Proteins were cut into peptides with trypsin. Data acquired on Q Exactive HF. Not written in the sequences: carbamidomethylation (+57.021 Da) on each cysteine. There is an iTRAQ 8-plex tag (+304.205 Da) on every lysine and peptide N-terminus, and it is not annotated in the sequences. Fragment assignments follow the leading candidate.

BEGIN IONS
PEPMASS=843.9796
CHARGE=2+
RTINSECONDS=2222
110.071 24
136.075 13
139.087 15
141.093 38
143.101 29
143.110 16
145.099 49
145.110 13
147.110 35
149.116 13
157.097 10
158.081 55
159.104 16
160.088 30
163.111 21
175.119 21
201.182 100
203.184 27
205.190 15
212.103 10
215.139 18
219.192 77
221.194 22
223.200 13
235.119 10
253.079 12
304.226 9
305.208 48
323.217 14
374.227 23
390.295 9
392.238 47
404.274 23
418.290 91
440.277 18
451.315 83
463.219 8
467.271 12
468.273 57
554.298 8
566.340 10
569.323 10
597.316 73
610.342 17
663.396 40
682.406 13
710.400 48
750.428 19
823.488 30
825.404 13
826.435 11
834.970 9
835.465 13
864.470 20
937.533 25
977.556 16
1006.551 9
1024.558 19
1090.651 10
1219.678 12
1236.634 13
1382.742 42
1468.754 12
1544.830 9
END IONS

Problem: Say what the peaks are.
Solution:
451.315: y1 +K
566.340: y2 +D
663.396: y3 +P
750.428: y4 +S
864.470: y5 +N
977.556: y6 +L
1090.651: y7 +I
1219.678: y8 +E
610.342: y8^2
468.273: b1 +Y
597.316: b2 +E
710.400: b3 +I
823.488: b4 +L
937.533: b5 +N
1024.558: b6 +S
1236.634: b8 +PD
1006.551: b6-18
440.277: a1
569.323: a2
682.406: a3
834.970: p-18^2
835.465: p-17^2
136.075: Imm-Y

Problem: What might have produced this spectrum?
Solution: YEILNSPDK (confidence 99%)